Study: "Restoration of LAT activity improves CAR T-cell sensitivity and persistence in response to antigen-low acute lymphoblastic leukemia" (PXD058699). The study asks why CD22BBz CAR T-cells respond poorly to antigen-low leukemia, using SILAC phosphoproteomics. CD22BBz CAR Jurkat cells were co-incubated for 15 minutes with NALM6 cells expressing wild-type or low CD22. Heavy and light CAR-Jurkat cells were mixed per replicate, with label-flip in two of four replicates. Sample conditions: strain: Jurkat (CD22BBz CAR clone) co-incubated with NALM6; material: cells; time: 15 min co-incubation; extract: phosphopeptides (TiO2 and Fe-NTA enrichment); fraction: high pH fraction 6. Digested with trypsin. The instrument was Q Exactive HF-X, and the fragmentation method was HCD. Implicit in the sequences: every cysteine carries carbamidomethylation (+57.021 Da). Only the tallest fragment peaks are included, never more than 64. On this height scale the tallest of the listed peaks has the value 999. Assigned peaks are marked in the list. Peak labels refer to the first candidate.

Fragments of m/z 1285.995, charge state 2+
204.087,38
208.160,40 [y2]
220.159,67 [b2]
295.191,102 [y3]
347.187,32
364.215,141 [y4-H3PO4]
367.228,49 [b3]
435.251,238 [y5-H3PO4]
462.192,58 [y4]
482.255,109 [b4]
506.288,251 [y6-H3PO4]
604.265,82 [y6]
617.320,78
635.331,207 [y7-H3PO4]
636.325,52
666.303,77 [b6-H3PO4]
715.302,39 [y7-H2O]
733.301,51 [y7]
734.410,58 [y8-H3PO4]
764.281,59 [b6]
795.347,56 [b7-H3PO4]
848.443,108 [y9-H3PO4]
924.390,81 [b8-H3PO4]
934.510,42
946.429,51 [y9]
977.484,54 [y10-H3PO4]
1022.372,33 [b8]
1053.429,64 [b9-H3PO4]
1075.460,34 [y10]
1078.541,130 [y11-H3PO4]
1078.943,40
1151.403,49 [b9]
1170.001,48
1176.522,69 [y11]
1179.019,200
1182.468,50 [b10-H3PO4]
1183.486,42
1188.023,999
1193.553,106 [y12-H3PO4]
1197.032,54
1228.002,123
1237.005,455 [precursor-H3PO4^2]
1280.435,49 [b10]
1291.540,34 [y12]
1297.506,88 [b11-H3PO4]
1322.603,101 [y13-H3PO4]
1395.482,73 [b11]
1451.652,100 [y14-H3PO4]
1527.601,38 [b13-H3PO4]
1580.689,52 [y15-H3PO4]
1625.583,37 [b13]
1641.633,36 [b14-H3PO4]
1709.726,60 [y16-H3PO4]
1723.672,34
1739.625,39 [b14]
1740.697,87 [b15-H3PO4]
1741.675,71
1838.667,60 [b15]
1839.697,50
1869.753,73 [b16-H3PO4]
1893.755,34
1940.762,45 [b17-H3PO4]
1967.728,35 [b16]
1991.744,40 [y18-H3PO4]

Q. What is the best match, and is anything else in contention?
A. SK[Label:2H(4)]FDS[Phospho]DEEEEDTENVEAAS[Phospho]SGK[Label:2H(4)]
Assignment confidence: probable, 90%
Lower-ranked matches: SK[Label:2H(4)]FDS[Phospho]DEEEEDTENVEAASS[Phospho]GK[Label:2H(4)] (unlikely, 10%)
The peaks do not settle the modification site.

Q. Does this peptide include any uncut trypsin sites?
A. There are none.